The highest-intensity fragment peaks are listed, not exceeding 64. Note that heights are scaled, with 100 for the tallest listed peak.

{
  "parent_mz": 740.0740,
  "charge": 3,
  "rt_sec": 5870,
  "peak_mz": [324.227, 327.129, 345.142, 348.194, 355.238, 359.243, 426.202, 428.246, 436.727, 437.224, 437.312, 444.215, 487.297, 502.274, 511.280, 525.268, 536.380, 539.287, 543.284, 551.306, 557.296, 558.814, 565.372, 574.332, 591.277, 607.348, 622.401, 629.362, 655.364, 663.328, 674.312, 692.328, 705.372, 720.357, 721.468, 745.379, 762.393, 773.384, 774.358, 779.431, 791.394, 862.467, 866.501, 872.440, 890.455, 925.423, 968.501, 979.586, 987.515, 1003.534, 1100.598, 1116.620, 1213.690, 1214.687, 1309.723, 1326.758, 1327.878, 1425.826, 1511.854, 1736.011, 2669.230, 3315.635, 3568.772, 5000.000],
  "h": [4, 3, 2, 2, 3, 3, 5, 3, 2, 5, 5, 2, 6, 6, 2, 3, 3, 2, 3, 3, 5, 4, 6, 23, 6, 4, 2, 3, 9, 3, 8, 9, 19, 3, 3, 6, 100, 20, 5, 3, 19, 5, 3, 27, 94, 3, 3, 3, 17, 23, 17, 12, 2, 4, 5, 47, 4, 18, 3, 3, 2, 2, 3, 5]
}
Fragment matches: 348.194 = b3 +AYL; 591.277 = b5 +DQ; 692.328 = b6 +T; 791.394 = b7 +V; 890.455 = b8 +V; 987.515 = b9 +P; 1100.598 = b10 +I; 1213.690 = b11 +L; 1326.758 = b12 +L; 629.362 = y6-CH4SO; 551.306 = y10-NH3++; 1214.687 = y11-NH3; 607.348 = y11-H2O++; 674.312 = b6-H2O; 773.384 = b7-H2O; 774.358 = b7-NH3; 872.440 = b8-H2O; 1309.723 = b12-NH3; 862.467 = a8; 324.227 = PIL internal; 327.129 = DQT-H2O internal; 345.142 = DQT internal; 437.312 = PILL internal; 565.372 = PILLQ internal
Proposed peptide: AYLDQTVVPILLQAM[+15.9949]SQLAK
Conf.: 90%
Elemental formula: C100H168N24O30S
Theoretical neutral mass: 2217.2079 Da
Mass error: -3.5 ppm
Explained intensity: 50%
Bonds covered: 9 of 19
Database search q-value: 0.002
Residues the ladder does not order: A1-L3, D4-Q5, Q13-K20

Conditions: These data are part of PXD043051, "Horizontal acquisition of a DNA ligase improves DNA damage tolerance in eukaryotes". Derived from Adineta vaga. Recorded for this sample: material: whole animal soluble protein extract. Cleavage enzyme: trypsin. Spectra were acquired on timsTOF Pro.